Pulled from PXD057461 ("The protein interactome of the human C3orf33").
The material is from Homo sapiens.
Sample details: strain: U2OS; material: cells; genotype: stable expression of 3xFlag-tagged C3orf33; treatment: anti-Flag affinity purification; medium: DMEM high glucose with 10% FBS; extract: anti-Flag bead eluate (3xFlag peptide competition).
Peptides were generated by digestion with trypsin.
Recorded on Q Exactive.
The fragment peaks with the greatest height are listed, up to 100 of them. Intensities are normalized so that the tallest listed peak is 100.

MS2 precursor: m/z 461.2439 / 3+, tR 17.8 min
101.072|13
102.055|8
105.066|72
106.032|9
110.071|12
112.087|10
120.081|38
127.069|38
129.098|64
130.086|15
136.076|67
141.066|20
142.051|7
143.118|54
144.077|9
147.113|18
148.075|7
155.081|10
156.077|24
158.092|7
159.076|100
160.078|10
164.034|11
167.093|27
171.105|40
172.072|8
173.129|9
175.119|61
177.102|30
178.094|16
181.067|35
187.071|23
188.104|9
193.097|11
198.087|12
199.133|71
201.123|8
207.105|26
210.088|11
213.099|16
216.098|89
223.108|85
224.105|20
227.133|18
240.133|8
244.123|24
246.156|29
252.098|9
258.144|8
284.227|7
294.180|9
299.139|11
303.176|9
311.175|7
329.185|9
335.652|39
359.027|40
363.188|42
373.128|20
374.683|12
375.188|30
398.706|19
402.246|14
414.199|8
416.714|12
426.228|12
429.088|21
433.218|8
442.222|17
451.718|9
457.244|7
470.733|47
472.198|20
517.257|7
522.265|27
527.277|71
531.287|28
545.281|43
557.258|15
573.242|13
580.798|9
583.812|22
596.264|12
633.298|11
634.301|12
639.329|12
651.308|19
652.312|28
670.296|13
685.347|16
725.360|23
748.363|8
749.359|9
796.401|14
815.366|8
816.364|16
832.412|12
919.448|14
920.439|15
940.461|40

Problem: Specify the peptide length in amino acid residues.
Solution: Length: 12 residues.

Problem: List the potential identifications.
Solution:
  SQLLGSAH(cam)EVQR [probable]

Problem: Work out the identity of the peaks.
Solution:
175.12 y1
303.18 y2
402.25 y3
531.29 y4
725.36 y5
363.19 y5(2+)
796.40 y6
398.71 y6(2+)
442.22 y7(2+)
940.46 y8
470.73 y8(2+)
527.28 y9(2+)
583.81 y10(2+)
216.10 b2
329.19 b3
426.23 b8(2+)
158.09 y1-17
433.22 y7-18(2+)
639.33 y11-17(2+)
198.09 b2-18
311.18 b3-18
188.10 a2
240.13 LGS-18 internal
258.14 LGS internal
101.07 imm Q
102.06 imm E
110.07 imm H
112.09 imm R-17